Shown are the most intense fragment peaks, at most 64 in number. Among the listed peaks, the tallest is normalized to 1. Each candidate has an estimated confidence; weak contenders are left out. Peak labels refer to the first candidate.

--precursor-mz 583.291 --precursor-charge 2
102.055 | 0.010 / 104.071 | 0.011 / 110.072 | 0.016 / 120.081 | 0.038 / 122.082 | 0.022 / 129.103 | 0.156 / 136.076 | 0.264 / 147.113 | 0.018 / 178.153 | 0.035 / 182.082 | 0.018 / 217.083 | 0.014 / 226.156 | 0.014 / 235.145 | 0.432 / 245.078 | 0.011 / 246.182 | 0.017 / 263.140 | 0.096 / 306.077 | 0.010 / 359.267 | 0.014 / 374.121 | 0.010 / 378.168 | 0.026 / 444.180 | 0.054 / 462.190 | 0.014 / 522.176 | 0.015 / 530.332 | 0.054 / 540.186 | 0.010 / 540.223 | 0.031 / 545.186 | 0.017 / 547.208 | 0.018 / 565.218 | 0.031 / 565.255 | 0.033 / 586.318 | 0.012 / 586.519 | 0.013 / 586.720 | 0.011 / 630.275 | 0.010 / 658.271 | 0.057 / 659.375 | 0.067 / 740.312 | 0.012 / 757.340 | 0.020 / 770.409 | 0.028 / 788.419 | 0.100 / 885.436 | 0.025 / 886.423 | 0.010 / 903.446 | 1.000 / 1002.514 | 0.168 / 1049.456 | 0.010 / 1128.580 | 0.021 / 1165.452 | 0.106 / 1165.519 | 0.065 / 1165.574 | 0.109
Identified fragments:
147.113,y1
246.182,y2
359.267,y3
530.332,y5
659.375,y6
788.419,y7
903.446,y8
1002.514,y9
263.140,b2
378.168,b3
129.103,y1-H2O
770.409,y7-H2O
885.436,y8-H2O
886.423,y8-NH3
235.145,a2
1165.574,p
217.083,int. DE-CO
245.078,int. DE
374.121,int. DEE
102.055,Imm-E
136.076,Imm-Y
Top candidate: YVDEEGNLVK (almost certain, 99%)
Formula: C51H80N12O19 | Calculated mass: 1164.5663 Da | Intensity explained: 78% | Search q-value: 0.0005 | Residues the ladder does not order: G6-N7

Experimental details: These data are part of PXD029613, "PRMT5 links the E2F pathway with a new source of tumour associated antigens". The sample material stems from Homo sapiens. Sample details: strain: HCT116; material: colon cancer cells. Digestion protocol: none (no protease). Instrument: Orbitrap Fusion Lumos.